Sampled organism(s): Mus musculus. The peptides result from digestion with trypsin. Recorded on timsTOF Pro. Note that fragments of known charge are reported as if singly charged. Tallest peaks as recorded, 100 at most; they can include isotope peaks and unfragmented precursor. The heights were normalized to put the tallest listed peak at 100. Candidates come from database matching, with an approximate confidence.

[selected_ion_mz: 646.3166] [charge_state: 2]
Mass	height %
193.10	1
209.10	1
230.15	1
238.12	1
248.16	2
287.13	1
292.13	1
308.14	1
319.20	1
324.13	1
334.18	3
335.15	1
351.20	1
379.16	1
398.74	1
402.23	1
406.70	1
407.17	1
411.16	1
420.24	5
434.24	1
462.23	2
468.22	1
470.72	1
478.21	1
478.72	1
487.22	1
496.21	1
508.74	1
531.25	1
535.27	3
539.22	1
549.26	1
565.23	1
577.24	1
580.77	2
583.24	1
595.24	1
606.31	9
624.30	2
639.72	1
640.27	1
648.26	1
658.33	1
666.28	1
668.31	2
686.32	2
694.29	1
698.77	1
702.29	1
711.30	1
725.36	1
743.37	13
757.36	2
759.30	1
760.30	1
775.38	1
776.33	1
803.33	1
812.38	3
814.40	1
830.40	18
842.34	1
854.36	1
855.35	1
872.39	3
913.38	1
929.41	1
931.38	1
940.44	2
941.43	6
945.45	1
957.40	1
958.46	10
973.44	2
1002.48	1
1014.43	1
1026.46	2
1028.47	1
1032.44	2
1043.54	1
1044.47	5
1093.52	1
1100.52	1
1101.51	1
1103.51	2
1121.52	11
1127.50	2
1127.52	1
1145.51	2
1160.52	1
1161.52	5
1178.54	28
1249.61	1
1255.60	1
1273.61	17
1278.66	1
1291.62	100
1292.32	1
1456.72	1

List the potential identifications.
IGYQSHADTATK, 99%

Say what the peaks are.
209.10 int HA | 230.15 y2-H2O | 248.16 y2 | 292.13 int YQ | 319.20 y3 | 324.13 int HAD | 334.18 b3 | 335.15 b6-NH3 2+ | 379.16 int YQS | 402.23 y4-H2O | 406.70 y8-H2O 2+ | 420.24 y4 | 462.23 b4 | 470.72 y9-H2O 2+ | 478.21 b9-H2O 2+ | 478.72 b9-H2O 2+ isotope | 531.25 b5-H2O | 535.27 y5 | 549.26 b5 | 580.77 y11-H2O 2+ | 606.31 y6 | 658.33 a6 | 668.31 b6-H2O | 686.32 b6 | 725.36 y7-H2O | 743.37 y7 | 757.36 b7 | 812.38 y8-H2O | 830.40 y8 | 872.39 b8 | 940.44 y9-H2O | 941.43 y9-NH3 | 958.46 y9 | 973.44 b9 | 1026.46 b10-H2O | 1044.47 b10 | 1103.51 y10-H2O | 1121.52 y10 | 1127.50 b11-H2O | 1145.51 b11 | 1160.52 y11-H2O | 1161.52 y11-NH3 | 1178.54 y11 | 1291.62 prec

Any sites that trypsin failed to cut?
Count: 0.

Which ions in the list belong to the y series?
y2, y3, y4, y5, y6, y7, y8, y9, y10 and y11.